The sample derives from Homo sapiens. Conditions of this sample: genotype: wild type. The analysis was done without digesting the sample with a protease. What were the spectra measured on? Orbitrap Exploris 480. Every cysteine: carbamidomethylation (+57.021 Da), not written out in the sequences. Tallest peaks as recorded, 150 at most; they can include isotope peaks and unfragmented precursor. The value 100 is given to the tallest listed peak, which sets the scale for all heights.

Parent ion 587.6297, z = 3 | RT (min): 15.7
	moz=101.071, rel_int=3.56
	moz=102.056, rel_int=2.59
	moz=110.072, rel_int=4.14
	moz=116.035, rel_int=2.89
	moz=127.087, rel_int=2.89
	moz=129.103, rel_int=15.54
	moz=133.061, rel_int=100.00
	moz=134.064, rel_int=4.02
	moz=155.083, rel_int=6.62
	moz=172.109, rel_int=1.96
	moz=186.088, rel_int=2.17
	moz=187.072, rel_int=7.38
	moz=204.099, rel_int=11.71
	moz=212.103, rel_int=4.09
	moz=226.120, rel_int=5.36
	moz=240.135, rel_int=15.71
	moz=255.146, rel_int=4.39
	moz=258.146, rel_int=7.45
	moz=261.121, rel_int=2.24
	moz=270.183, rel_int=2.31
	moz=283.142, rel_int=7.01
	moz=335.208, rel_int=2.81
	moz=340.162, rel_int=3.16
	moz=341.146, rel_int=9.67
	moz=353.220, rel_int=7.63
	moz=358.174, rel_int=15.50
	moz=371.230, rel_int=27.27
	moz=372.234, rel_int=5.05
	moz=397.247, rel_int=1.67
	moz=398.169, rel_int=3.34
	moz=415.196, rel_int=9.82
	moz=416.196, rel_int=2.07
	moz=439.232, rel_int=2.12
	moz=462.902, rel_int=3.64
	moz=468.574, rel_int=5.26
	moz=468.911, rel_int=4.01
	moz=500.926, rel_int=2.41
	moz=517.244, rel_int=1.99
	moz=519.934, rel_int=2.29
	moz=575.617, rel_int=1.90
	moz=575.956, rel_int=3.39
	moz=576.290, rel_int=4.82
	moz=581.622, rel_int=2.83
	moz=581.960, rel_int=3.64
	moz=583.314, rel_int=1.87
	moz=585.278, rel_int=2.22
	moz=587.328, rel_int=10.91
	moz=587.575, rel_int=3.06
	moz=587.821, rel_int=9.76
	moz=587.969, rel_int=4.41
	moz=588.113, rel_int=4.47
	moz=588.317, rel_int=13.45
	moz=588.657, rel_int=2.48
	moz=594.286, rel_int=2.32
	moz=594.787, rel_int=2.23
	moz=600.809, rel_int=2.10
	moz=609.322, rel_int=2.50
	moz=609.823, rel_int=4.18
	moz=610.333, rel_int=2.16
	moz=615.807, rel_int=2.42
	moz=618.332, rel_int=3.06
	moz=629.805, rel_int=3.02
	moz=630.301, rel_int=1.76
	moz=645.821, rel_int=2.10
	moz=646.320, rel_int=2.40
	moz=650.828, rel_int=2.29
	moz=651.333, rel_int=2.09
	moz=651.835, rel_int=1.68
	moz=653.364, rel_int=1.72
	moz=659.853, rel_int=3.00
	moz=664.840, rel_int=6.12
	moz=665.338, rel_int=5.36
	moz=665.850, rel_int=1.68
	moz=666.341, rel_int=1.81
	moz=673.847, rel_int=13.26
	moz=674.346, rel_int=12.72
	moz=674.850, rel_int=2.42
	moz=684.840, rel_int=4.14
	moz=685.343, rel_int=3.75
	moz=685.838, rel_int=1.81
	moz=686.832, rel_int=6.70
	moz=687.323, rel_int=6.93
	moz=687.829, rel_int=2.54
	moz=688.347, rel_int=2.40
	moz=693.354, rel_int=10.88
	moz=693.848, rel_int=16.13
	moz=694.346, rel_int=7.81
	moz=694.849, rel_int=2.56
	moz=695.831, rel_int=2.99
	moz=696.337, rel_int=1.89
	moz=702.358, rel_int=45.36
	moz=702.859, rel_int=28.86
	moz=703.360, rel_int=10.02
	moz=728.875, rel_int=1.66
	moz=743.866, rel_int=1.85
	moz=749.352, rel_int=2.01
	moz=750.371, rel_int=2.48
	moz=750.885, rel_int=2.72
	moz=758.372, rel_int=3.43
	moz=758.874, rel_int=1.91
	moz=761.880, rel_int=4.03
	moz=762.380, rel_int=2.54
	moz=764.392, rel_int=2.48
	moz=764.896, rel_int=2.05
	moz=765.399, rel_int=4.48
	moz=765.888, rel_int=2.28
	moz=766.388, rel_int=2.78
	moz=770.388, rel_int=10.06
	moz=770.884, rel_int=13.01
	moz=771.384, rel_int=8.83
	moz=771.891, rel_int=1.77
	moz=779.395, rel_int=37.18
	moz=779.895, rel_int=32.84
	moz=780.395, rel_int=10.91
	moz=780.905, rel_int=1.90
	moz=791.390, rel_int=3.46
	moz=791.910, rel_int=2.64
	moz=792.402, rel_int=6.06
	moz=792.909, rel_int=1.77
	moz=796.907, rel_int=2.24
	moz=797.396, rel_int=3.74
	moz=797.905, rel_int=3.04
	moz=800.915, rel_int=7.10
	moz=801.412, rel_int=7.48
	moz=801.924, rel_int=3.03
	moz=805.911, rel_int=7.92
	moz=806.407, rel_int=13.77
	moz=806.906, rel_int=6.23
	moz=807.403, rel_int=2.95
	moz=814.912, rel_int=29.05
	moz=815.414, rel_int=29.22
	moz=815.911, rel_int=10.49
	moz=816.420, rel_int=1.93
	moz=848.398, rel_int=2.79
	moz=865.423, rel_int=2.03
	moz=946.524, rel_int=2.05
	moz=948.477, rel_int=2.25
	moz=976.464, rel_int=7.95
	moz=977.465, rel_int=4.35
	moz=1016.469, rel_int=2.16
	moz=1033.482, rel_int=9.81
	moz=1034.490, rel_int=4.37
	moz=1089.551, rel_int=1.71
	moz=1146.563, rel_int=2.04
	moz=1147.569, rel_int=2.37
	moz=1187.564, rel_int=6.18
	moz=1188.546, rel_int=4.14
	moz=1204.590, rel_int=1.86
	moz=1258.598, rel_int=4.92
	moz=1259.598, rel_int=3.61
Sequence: EKLPGQGVHSQGQGPGAN
P(correct): 98%
PTMs: none
Formula: C73H117N25O26
Monoisotopic mass: 1759.8602 Da
Precursor mass error: +4.0 ppm
Explained intensity: 71%
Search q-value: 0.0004
Species: Homo sapiens
Residues whose order the peaks leave open: E1-K2, P4-Q6, G7-G12
Interpreted peaks: 101.071 -> immonium Q | 102.056 -> a1 | 110.072 -> immonium H | 116.035 -> y1-NH3 | 127.087 -> internal PG-CO | 133.061 -> y1 | 134.064 -> y1 iso1 | 155.083 -> internal PG | 186.088 -> y2-H2O | 187.072 -> y2-NH3 | 204.099 -> y2 | 212.103 -> internal GPG | 226.120 -> internal PGA | 240.135 -> b2-H2O | 258.146 -> b2 | 261.121 -> y3 | 283.142 -> internal PGQ | 340.162 -> y4-H2O | 341.146 -> y4-NH3 | 353.220 -> b3-H2O | 358.174 -> y4 | 371.230 -> b3 | 372.234 -> b3 iso1 | 398.169 -> y5-NH3 | 415.196 -> y5 | 416.196 -> y5 iso1 | 439.232 -> internal PGQGV | 517.244 -> y11-H2O^2 | 576.290 -> internal PGQGVH | 581.622 -> precursor-H2O^3 | 581.960 -> precursor-NH3^3 | 600.809 -> b12-H2O^2 | 609.823 -> b12^2 | 653.364 -> b6 | 664.840 -> b13-H2O^2 | 665.338 -> b13-H2O^2 iso1 | 673.847 -> b13^2 | 674.346 -> b13^2 iso1 | 674.850 -> b13^2 iso2 | 687.323 -> y15-NH3^2 | 687.829 -> y15-NH3^2 iso1 | 693.354 -> b7-NH3 | 693.848 -> b14-NH3^2 | 694.346 -> b14-NH3^2 iso1 | 694.849 -> b14-NH3^2 iso2 | 695.831 -> y15^2 | 696.337 -> y15^2 iso1 | 702.358 -> b14^2 | 702.859 -> b14^2 iso1 | 703.360 -> b14^2 iso2 | 750.885 -> b15^2 | 770.388 -> b16-H2O^2 | 770.884 -> b16-NH3^2 | 771.384 -> b16-NH3^2 iso1 | 771.891 -> b16-NH3^2 iso2 | 779.395 -> b16^2 | 779.895 -> b16^2 iso1 | 780.395 -> b16^2 iso2 | 805.911 -> b17-H2O^2 | 806.407 -> b17-NH3^2 | 806.906 -> b17-NH3^2 iso1 | 807.403 -> b17-NH3^2 iso2 | 814.912 -> b17^2 | 815.414 -> b17^2 iso1 | 815.911 -> b17^2 iso2 | 816.420 -> b17^2 iso3 | 1033.482 -> y11-H2O | 1034.490 -> y11-H2O iso1